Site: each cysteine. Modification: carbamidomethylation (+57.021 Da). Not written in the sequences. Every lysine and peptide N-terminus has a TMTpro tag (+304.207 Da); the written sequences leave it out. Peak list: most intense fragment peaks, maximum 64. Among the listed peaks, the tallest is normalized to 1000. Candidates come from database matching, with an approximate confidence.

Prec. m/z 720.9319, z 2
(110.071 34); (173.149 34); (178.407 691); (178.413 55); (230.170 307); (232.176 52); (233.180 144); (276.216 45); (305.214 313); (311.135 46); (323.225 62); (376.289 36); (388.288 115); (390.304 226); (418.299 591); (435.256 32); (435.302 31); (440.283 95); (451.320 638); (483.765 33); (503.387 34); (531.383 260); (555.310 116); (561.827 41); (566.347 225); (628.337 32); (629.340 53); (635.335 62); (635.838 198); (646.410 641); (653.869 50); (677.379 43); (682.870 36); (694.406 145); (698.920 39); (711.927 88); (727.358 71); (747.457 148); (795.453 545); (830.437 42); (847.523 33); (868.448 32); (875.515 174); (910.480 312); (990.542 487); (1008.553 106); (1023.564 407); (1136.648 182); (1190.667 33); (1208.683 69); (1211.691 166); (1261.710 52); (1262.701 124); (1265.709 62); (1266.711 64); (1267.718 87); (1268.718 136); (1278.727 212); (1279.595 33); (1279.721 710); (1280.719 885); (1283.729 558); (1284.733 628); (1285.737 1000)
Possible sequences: {"LLDTQDK": "99%"}
Error: +0.8 ppm
Explained intensity: 41%
Bond coverage: 6 of 6
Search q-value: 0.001
Species: Homo sapiens
Measured neutral mass: 1439.849 Da
Residues the ladder does not order: none
Peak annotations:
(110.071 34) = ?; (173.149 34) = ?; (178.407 691) = ?; (178.413 55) = ?; (230.170 307) = ?; (232.176 52) = ?; (233.180 144) = ?; (276.216 45) = ?; (305.214 313) = intact tag; (311.135 46) = ?; (323.225 62) = ?; (376.289 36) = ?; (388.288 115) = ?; (390.304 226) = a1; (418.299 591) = b1; (435.256 32) = ?; (435.302 31) = ?; (440.283 95) = ?; (451.320 638) = y1; (483.765 33) = ?; (503.387 34) = a2; (531.383 260) = b2; (555.310 116) = ?; (561.827 41) = ?; (566.347 225) = y2; (628.337 32) = ?; (629.340 53) = ?; (635.335 62) = ?; (635.838 198) = ?; (646.410 641) = b3; (653.869 50) = ?; (677.379 43) = y3-NH3; (682.870 36) = ?; (694.406 145) = y3; (698.920 39) = ?; (711.927 88) = precursor-H2O++; (727.358 71) = ?; (747.457 148) = b4; (795.453 545) = y4; (830.437 42) = ?; (847.523 33) = a5; (868.448 32) = ?; (875.515 174) = b5; (910.480 312) = y5; (990.542 487) = b6; (1008.553 106) = ?; (1023.564 407) = y6; (1136.648 182) = ?; (1190.667 33) = ?; (1208.683 69) = ?; (1211.691 166) = ?; (1261.710 52) = ?; (1262.701 124) = ?; (1265.709 62) = ?; (1266.711 64) = ?; (1267.718 87) = ?; (1268.718 136) = ?; (1278.727 212) = ?; (1279.595 33) = ?; (1279.721 710) = ?; (1280.719 885) = ?; (1283.729 558) = ?; (1284.733 628) = ?; (1285.737 1000) = ?

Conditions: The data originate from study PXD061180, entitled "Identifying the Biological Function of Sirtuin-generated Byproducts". Species sampled: Homo sapiens. Sample conditions: strain: HCT116; material: cell lysate; extract: soluble fraction after 48-58 °C heat gradient; multiplexed treatments: water control, O-acetyl-ADP-ribose, ADP-ribose, nicotinamide, NAD, AMP (1 mM each). The digesting enzyme was trypsin. Acquired on Orbitrap Fusion Lumos with HCD.